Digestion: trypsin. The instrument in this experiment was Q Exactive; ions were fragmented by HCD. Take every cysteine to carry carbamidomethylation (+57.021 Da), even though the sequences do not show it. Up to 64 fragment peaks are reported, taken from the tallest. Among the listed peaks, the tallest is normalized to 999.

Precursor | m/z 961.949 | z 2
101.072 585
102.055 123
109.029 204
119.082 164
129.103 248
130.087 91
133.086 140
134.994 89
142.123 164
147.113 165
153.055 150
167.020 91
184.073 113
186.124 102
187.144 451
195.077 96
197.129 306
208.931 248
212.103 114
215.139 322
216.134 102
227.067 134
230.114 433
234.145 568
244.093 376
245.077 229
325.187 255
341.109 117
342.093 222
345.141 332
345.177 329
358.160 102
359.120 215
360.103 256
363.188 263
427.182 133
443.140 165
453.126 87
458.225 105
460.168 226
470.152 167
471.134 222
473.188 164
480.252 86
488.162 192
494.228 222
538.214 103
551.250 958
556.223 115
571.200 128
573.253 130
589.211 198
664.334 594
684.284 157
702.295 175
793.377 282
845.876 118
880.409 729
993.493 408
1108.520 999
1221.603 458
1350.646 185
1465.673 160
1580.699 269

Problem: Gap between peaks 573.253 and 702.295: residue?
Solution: With a residue mass of 129.043, glutamate (E) matches the gap of 129.042.

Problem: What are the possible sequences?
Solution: ITQDDEIDLSELGMESK, 99%

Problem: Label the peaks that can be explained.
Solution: 1108.520 -> y10, 551.250 -> y5, 880.409 -> y8, 664.334 -> y6, 101.072 -> imm. Q, 234.145 -> y2, 1221.603 -> y11, 187.144 -> a2, 230.114 -> internal TQ, 993.493 -> y9, 244.093 -> internal QD, 345.141 -> internal TQD, 345.177 -> y3-H2O, 215.139 -> b2, 197.129 -> b2-H2O, 793.377 -> y7, 1580.699 -> y14, 363.188 -> y3, 360.103 -> internal DDE, 325.187 -> b3-H2O, 129.103 -> y1-H2O, 245.077 -> internal DE, 460.168 -> internal TQDD, 494.228 -> y4, 342.093 -> internal DDE-H2O, 359.120 -> internal QDD, 488.162 -> internal QDDE, 1350.646 -> y12, 702.295 -> b6, 147.113 -> y1, 473.188 -> internal DDEI, 1465.673 -> y13, 684.284 -> b6-H2O, 227.067 -> internal DE-H2O, 573.253 -> b5, 102.055 -> imm. E, 845.876 -> y15-H2O++, 556.223 -> b5-NH3, 212.103 -> internal TQ-H2O, 458.225 -> b4, 216.134 -> y2-H2O, 358.160 -> internal DEI, 130.087 -> y1-NH3

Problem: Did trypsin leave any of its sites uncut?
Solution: There are none.

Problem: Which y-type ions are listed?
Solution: y1, y2, y3, y4, y5, y6, y7, y8, y9, y10, y11, y12, y13 and y14.